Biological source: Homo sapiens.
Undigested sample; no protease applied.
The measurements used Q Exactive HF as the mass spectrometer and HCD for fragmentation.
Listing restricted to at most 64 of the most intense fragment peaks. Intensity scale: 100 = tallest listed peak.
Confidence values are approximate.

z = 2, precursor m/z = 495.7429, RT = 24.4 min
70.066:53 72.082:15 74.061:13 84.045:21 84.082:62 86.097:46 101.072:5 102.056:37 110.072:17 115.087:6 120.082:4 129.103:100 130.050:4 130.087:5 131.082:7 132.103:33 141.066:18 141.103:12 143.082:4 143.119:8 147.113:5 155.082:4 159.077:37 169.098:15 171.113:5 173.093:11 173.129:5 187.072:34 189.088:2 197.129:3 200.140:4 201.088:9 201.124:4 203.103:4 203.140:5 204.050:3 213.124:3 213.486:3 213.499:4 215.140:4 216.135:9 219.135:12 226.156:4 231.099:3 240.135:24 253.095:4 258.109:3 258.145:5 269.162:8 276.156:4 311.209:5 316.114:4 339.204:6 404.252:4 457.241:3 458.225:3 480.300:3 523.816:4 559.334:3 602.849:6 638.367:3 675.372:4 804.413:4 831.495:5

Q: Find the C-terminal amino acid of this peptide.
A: L/I = leucine or isoleucine.

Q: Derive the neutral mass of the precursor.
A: By the relation M = (m/z − 1.00728) × 2, M is 989.471 Da.

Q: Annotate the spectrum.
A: {"y1 +L": 132.103, "y2 +S": 219.135, "y6": 675.372, "y7 +E": 804.413, "b2 +GE": 187.072, "b3 +E": 316.114, "y2-18": 201.124, "y4-18": 458.225, "a2": 159.077, "internal EAKQ": 457.241, "imm. E-18": 84.045, "imm. K-17": 84.082, "imm. L/I": 86.097, "imm. Q": 101.072, "imm. E": 102.056}

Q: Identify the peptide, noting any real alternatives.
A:
1. GEEAKQESL [very likely, 95%]